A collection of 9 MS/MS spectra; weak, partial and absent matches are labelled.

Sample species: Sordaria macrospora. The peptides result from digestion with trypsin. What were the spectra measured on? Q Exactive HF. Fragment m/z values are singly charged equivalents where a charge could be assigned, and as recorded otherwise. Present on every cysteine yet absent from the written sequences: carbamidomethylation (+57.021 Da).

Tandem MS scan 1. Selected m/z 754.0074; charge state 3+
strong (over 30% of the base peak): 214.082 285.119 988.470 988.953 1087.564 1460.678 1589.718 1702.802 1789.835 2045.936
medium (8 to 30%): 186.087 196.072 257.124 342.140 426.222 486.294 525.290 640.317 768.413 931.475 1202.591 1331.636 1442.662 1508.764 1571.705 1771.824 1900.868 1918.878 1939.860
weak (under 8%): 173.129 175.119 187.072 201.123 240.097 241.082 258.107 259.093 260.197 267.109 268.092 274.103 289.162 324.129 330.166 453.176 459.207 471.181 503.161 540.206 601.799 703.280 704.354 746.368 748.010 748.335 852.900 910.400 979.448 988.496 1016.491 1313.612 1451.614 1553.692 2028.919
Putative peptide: (fo)-NAAGESLEEEDVGYKDVHNR
ID confidence: fairly high
Formula: C93H142N28O38; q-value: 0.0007
Fragment matches: 173.13 (internal-SL-28) | 175.12 (y1) | 186.09 (a2) | 187.07 (internal-GE) | 196.07 (b2-18) | 201.12 (internal-SL) | 214.08 (b2) | 240.10 (internal-AGE-18) | 241.08 (internal-EE-18) | 257.12 (a3) | 258.11 (internal-AGE) | 259.09 (internal-EE) | 267.11 (b3-18) | 268.09 (b3-17) | 274.10 (internal-GES) | 285.12 (b3) | 289.16 (y2) | 324.13 (b4-18) | 330.17 (internal-ESL) | 342.14 (b4) | 426.22 (y3) | 453.18 (b5-18) | 459.21 (internal-ESLE) | 471.18 (b5) | 503.16 (internal-EEED) | 525.29 (y4) | 540.21 (b6-18) | 601.80 (y10(2+)) | 640.32 (y5) | 748.01 (p-18(3+)) | 748.34 (p-17(3+)) | 768.41 (y6) | 931.48 (y7) | 979.45 (y17-18(2+)) | 988.50 (y8) | 1087.56 (y9) | 1202.59 (y10) | 1313.61 (y11-18) | 1331.64 (y11) | 1442.66 (y12-18) | 1460.68 (y12) | 1571.71 (y13-18) | 1589.72 (y13) | 1702.80 (y14) | 1771.82 (y15-18) | 1789.84 (y15) | 1900.87 (y16-18) | 1918.88 (y16) | 2028.92 (y18-18)

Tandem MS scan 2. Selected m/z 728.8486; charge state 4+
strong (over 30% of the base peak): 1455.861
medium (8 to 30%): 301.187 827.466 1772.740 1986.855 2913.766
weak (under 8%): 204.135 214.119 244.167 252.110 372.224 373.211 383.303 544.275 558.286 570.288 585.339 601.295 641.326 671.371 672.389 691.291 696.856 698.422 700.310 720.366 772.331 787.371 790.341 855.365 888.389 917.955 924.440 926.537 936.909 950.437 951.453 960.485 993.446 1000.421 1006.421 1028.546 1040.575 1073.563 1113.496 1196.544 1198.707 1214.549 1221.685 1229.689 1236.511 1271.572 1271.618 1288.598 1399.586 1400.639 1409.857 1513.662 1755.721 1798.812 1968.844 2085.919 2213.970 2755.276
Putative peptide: NHKEEM(ox)SQLTGQN(deam)SGDVNVEINVAPGK
ID confidence: low
Other candidates: NHKEEM(ox)SQLTGQNSGDVNVEINVAPGK with an M+1 precursor (very low)
Fragment matches for the first candidate: 204.14 (y2) | 252.11 (b2) | 301.19 (y3) | 372.22 (y4) | 585.34 (y6) | 698.42 (y7) | 700.31 (b12(2+)) | 827.47 (y8) | 926.54 (y9) | 936.91 (b17(2+)) | 1000.42 (b8) | 1040.58 (y10) | 1113.50 (b9) | 1196.54 (b10-18) | 1214.55 (b10) | 1271.57 (b11) | 1755.72 (b16-18) | 1968.84 (b18-18) | 1986.86 (b18) | 2085.92 (b19)

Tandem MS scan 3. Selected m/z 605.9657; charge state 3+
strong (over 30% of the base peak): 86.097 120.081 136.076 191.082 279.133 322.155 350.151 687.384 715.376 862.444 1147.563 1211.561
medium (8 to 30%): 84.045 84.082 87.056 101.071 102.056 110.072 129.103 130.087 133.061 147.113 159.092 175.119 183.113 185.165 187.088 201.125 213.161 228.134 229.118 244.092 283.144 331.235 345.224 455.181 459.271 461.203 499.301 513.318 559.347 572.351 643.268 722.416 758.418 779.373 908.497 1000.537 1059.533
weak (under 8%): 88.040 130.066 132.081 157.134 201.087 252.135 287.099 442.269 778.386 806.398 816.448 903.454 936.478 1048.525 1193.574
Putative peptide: DQDGNLLNEEQVEALK with an M+1 precursor
ID confidence: fairly high
Formula: C75H123N21O31; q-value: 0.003
Fragment matches: 84.05 (imm(E-18)) | 84.08 (imm(K-17)) | 86.10 (imm(L/I)) | 87.06 (imm(N)) | 88.04 (a1) | 101.07 (imm(Q)) | 102.06 (imm(E)) | 129.10 (y1-18) | 130.09 (y1-17) | 147.11 (y1) | 244.09 (b2) | 331.24 (y3) | 442.27 (y4-18) | 559.35 (y5) | 643.27 (b6) | 816.45 (y7) | 1059.53 (y9)

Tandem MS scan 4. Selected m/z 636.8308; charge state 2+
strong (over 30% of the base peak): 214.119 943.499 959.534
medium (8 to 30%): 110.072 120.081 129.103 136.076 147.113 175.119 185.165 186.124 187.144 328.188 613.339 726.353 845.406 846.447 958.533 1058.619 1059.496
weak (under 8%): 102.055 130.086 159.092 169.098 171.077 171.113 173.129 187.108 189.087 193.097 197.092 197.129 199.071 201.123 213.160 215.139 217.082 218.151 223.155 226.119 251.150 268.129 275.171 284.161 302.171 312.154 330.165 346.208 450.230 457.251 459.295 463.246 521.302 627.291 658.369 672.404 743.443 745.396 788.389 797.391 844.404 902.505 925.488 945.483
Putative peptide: (fo)-STLPTSHGFVAK
ID confidence: low
Other candidates: S(fo)TLPTSHGFVAK (very low); ST(fo)LPTSHGFVAK (very low)
Same sequence; the site is what is uncertain.
Fragment matches for the first candidate: 110.07 (imm(H)) | 120.08 (imm(F)) | 129.10 (y1-18) | 130.09 (y1-17) | 147.11 (y1) | 189.09 (a2) | 199.07 (b2-18) | 201.12 (y2-17) | 217.08 (b2) | 218.15 (y2) | 302.17 (a3) | 312.15 (b3-18) | 330.17 (b3) | 463.25 (y9-18(2+)) | 521.30 (y5) | 627.29 (internal-PTSHGF) | 658.37 (y6) | 745.40 (y7) | 846.45 (y8) | 925.49 (y9-18) | 943.50 (y9)

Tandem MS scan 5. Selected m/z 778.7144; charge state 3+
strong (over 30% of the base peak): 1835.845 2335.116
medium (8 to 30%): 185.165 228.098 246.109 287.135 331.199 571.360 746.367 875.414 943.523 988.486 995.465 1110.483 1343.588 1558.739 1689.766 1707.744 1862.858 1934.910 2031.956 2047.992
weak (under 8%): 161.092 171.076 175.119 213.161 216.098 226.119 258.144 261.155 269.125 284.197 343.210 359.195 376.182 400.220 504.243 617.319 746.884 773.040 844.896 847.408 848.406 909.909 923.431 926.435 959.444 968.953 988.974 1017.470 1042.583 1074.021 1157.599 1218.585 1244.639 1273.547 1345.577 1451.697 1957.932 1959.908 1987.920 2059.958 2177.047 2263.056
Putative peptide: TSGIISDANKEETLEELQDNK
ID confidence: high
Formula: C96H160N26O41; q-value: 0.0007; Termini: one end was not made by the enzyme
Fragment matches: 161.09 (a2) | 171.08 (b2-18) | 228.10 (b3-18) | 246.11 (b3) | 258.14 (internal-SGI) | 261.16 (y2) | 284.20 (internal-GII) | 331.20 (a4) | 359.20 (b4) | 376.18 (y3) | 504.24 (y4) | 617.32 (y5) | 746.37 (y6) | 773.04 (p-17(3+)) | 875.41 (y7) | 923.43 (y16-17(2+)) | 988.49 (y8) | 1218.59 (y10) | 1862.86 (y16) | 1957.93 (y17-18)

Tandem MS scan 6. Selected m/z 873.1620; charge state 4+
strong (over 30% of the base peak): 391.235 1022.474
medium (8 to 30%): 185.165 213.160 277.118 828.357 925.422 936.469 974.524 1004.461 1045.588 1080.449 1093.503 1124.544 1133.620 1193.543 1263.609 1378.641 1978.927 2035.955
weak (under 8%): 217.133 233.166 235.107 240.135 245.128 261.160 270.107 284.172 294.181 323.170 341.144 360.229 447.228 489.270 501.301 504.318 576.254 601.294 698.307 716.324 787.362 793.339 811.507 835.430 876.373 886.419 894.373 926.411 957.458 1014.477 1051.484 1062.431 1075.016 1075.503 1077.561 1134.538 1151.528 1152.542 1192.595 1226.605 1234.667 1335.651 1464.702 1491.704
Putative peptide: YAVQDSETGELFLGPDQFIDAVAPPHEDYHK with an M+1 precursor
ID confidence: high
Formula: C158H226N38O52; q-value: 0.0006
Fragment matches: 233.17 (internal-LF-28) | 235.11 (b2) | 261.16 (internal-LF) | 270.11 (internal-GPD) | 284.17 (y2) | 341.14 (internal-PDQ) | 447.23 (y3) | 601.29 (internal-PDQFI) | 716.32 (internal-PDQFID) | 793.34 (b7) | 828.36 (y6) | 876.37 (b8-18) | 894.37 (b8) | 925.42 (y7) | 1004.46 (y8-18) | 1022.47 (y8) | 1062.43 (b10-18) | 1075.02 (y19(2+)) | 1075.50 (y9-18) | 1080.45 (b10) | 1093.50 (y9) | 1192.60 (y10) | 1193.54 (b11) | 1263.61 (y11) | 1378.64 (y12) | 1491.70 (y13) | 1978.93 (y17) | 2035.96 (y18)

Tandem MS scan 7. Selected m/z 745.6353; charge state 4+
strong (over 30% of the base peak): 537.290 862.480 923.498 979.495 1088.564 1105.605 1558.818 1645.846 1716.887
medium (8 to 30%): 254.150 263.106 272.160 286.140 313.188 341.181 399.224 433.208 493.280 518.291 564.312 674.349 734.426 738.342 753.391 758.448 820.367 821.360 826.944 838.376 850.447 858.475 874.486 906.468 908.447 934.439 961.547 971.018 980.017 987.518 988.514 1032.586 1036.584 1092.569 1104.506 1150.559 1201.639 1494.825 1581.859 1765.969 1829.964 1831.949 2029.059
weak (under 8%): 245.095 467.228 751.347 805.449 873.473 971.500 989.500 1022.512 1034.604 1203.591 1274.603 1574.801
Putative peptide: VM(diox)LGFGNSLAQIASPM(ox)LLTELAHPQHR
ID confidence: fairly high
Formula: C130H211N37O39S2
Fragment matches: 245.10 (b2-18) | 254.15 (internal-SLA-18) | 263.11 (b2) | 272.16 (internal-SLA) | 313.19 (internal-LAQ) | 433.21 (b4) | 537.29 (y4) | 674.35 (y5) | 751.35 (b7) | 820.37 (b8-18) | 821.36 (b8-17) | 838.38 (b8) | 850.45 (y15-17(2+)) | 858.48 (y7) | 906.47 (y25(3+)) | 934.44 (b9-17) | 971.02 (y17-17(2+)) | 987.52 (y8) | 988.51 (y8 isotope) | 1022.51 (b10) | 1088.56 (y9) | 1150.56 (b11) | 1201.64 (y10) | 1494.83 (y13-64) | 1558.82 (y13) | 1581.86 (y14-64) | 1645.85 (y14) | 1716.89 (y15) | 1765.97 (y16-64) | 1829.96 (y16) | 2029.06 (y18)

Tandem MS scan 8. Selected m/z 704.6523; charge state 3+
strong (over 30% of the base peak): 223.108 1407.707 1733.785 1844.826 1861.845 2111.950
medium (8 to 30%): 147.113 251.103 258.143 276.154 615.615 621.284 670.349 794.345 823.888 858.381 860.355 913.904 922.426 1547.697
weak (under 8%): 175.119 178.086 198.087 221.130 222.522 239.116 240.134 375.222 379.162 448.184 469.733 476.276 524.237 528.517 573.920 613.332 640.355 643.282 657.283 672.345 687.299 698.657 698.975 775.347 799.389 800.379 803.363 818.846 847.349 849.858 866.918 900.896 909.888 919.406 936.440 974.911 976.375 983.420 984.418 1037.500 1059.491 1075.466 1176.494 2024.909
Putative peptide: unassigned

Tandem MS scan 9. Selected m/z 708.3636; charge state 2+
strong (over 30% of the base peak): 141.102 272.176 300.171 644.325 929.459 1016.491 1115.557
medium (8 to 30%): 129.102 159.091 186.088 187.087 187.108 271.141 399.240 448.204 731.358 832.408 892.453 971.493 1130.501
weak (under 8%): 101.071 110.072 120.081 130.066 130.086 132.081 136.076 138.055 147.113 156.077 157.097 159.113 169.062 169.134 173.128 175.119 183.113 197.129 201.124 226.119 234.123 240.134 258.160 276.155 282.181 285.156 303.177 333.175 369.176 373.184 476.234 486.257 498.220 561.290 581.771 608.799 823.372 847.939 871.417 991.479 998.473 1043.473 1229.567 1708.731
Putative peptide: LWVSPTSPAAEEK with an M+1 precursor
ID confidence: high
Formula: C64H99N15O21; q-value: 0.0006
Fragment matches: 129.10 (y1-18) | 130.09 (y1-17) | 147.11 (y1) | 159.09 (imm(W)) | 159.11 (internal-VS-28) | 187.11 (internal-VS) | 240.13 (internal-PAA) | 272.18 (a2) | 276.16 (y2) | 300.17 (b2) | 369.18 (internal-PAAE) | 373.18 (internal-WVS) | 399.24 (b3) | 476.23 (y4) | 498.22 (internal-PAAEE) | 644.33 (y6) | 731.36 (y7) | 832.41 (y8) | 929.46 (y9) | 998.47 (y10-18) | 1016.49 (y10) | 1115.56 (y11)